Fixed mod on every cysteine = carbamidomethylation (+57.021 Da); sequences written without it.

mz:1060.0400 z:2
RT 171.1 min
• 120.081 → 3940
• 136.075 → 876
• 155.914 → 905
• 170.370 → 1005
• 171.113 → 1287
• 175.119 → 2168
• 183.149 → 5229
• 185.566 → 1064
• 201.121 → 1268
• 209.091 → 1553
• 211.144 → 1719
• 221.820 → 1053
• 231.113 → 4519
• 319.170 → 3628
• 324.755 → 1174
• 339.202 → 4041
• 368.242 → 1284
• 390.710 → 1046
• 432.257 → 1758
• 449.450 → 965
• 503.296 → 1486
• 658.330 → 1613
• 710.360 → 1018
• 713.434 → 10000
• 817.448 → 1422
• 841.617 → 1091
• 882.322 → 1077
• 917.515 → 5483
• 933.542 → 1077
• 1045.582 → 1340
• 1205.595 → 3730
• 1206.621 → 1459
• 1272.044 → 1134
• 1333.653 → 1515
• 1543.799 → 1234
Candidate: FTEPTPIQCQGFPLALSGR (confidence 0.99)
Modifications: only the fixed ones | Precursor mass error: +4.1 ppm | Intensity explained: 73% | Protein match: Probable ATP-dependent RNA helicase DDX17 (DDX17, Q92841) | Residues: 191-209 | Order taken from the database: F1-T5, P6-I7, G11-F12, P13-L14, S17-G18
Peak labels: immonium F = 120.081 | y1 = 175.119 | internal-PI-28 = 183.149 | internal-LS = 201.121 | internal-PI = 211.144 | b2-18 = 231.113 | y3 = 319.170 | internal-PIQ = 339.202 | y4 = 432.257 | y5 = 503.296 | y12-18(2+) = 658.330 | y7 = 713.434 | y9 = 917.515 | y10 = 1045.582 | y11 = 1205.595 | y12 = 1333.653 | y14 = 1543.799

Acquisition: Taxonomy: Homo sapiens. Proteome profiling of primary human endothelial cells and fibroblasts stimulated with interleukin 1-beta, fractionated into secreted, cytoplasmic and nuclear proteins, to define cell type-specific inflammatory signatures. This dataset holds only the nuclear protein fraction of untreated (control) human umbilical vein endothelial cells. Fragmentation | HCD.